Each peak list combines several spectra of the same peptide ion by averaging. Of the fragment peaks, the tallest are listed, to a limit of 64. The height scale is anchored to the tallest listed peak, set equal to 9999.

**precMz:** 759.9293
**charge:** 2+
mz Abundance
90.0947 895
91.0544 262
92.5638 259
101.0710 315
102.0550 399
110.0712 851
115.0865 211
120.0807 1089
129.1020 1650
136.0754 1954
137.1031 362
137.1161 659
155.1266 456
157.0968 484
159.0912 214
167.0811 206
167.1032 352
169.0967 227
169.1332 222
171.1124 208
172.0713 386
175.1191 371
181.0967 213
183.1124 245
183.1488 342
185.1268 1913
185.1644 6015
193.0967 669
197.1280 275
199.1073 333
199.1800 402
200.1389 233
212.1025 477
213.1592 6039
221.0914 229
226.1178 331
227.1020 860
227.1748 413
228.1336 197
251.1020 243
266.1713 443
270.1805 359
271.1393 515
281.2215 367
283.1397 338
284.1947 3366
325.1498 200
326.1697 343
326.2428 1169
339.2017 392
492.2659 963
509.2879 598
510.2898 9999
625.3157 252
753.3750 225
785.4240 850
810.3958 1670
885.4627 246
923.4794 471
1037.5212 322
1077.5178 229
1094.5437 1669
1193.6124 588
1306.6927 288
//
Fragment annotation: 185.1268 = y1 +R[+10.0083], 284.1947 = y2 +V, 510.2898 = y4 +PE, 625.3157 = y5 +D, 753.3750 = y6 +Q, 810.3958 = y7 +G, 923.4794 = y8 +L, 1037.5212 = y9 +N, 1094.5437 = y10 +G, 1193.6124 = y11 +V, 1306.6927 = y12 +L, 213.1592 = b2 +VI, 326.2428 = b3 +L, 1077.5178 = y10-NH3, 185.1644 = a2, 129.1020 = int. VG-CO, 157.0968 = int. VG, 171.1124 = int. LG, 172.0713 = int. GN, 199.1073 = int. PE-CO, 199.1800 = int. IL-CO, 200.1389 = int. NL-CO, 227.1020 = int. PE, 227.1748 = int. IL, 228.1336 = int. NL, 270.1805 = int. LVG, 271.1393 = int. VGN, 326.1697 = int. PEV, 101.0710 = imm(Q), 102.0550 = imm(E)
Top hit: VILVGNLGQDPEVR[+10.0083]
Confidence: almost certain, 99%
Calculated mass: 1517.8441 Da; Matched intensity: 72%; Protein: Single-stranded DNA-binding protein (ssb, P0AGE0); Residues: 9-22; Residues the ladder does not order: V1-I2, P11-E12

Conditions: Organism(s): Escherichia coli. Fragmentation was done with HCD.